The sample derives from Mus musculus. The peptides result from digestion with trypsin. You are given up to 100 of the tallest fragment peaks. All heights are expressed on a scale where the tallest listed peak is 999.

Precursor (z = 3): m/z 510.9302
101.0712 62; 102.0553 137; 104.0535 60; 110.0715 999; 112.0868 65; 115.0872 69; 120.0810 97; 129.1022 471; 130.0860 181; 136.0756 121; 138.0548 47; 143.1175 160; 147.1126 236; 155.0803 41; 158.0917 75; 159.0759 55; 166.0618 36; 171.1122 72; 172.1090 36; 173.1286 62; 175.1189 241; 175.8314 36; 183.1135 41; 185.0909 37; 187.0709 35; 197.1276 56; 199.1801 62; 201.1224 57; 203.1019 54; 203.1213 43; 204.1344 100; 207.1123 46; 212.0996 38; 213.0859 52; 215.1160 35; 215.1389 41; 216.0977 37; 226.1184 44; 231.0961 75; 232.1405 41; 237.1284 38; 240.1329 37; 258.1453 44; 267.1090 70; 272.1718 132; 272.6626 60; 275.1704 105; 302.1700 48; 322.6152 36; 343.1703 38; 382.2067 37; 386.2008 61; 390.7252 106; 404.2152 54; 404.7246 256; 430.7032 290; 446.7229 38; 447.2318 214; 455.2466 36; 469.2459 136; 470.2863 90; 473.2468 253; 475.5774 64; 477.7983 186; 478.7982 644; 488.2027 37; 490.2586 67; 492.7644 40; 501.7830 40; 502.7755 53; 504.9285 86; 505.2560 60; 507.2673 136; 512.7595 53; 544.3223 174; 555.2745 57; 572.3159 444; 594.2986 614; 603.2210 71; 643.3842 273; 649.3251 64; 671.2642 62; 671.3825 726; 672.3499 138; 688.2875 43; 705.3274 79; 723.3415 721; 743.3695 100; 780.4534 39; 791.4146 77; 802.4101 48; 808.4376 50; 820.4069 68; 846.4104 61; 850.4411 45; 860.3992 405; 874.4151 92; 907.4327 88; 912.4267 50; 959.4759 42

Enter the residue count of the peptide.
It has 13 residues.

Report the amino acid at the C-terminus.
Arginine (R).

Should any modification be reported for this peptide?
No modifications to list.

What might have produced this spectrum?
{"SRTQVVHESFQGR": "99%"}

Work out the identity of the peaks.
immonium Q 101.0712
immonium E 102.0553
immonium H 110.0715
immonium R-NH3 112.0868
immonium F 120.0810
y1-NH3 158.0917
y1 175.1189
y2-NH3 215.1160
y2 232.1405
b4^2 237.1284
internal-HE 267.1090
y3-NH3 343.1703
b7^2 404.7246
y7^2 430.7032
b8^2 469.2459
b4 473.2468
prec-H2O^3 504.9285
prec-NH3^3 505.2560
y4 507.2673
b9^2 512.7595
a5 544.3223
b5 572.3159
y5 594.2986
a6 643.3842
b6 671.3825
y6-H2O 705.3274
y6 723.3415
b7-NH3 791.4146
b7 808.4376
y7 860.3992
y8 959.4759

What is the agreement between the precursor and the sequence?
-0.7 ppm, based on a calculated m/z of 510.9306.

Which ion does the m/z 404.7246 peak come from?
You are looking at b7^2 at m/z 404.7246, which corresponds to the first 7 residues (SRTQVVH), charge 2+.